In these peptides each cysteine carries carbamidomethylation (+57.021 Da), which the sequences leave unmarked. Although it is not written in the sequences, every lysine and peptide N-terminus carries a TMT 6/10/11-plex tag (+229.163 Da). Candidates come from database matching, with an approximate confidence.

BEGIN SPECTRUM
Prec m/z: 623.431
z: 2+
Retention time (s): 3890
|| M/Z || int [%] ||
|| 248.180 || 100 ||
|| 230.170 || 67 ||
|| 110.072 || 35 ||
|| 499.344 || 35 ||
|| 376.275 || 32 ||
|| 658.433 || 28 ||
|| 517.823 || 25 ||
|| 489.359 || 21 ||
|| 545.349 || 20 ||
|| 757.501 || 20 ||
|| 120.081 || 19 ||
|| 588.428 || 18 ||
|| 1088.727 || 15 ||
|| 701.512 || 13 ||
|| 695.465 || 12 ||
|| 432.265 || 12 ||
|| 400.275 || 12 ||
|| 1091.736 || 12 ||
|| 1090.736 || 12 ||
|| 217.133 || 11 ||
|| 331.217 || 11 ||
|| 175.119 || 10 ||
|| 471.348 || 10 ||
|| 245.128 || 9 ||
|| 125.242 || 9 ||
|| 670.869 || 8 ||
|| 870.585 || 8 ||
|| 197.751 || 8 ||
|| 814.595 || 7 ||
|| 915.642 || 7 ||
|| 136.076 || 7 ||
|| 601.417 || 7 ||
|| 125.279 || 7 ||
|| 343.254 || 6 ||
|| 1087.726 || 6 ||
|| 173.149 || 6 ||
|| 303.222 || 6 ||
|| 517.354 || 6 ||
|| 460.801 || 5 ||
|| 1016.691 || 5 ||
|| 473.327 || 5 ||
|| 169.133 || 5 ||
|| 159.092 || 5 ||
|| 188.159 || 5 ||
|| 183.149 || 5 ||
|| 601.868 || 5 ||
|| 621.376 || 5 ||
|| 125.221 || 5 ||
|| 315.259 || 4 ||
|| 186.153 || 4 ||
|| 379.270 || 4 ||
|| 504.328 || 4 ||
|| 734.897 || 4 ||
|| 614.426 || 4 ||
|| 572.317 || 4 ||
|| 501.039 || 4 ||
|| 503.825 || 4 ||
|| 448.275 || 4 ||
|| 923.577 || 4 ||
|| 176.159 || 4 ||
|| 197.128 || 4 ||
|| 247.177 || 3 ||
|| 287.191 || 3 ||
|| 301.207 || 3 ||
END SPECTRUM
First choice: TTLLVLK (confidence 0.99)
Modifications: only the fixed ones; Matched intensity: 38%; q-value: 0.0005; Species: Gadus morhua; Observed mass: 1244.847 Da; Order not fixed by the main ion series: none
Labelled peaks:
  376.275 y1
  489.359 y2
  588.428 y3
  701.512 y4
  814.595 y5
  915.642 y6
  331.217 b1
  432.265 b2
  545.349 b3
  658.433 b4
  757.501 b5
  870.585 b6
  471.348 y2-H2O
  303.222 a1
  517.354 a3
  614.426 p-H2O(2+)
  230.170 cleaved tag

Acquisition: Sample species: Gadus morhua. Sample conditions: material: liver. Digested with trypsin. Precursors were fragmented using HCD; instrument: Q Exactive.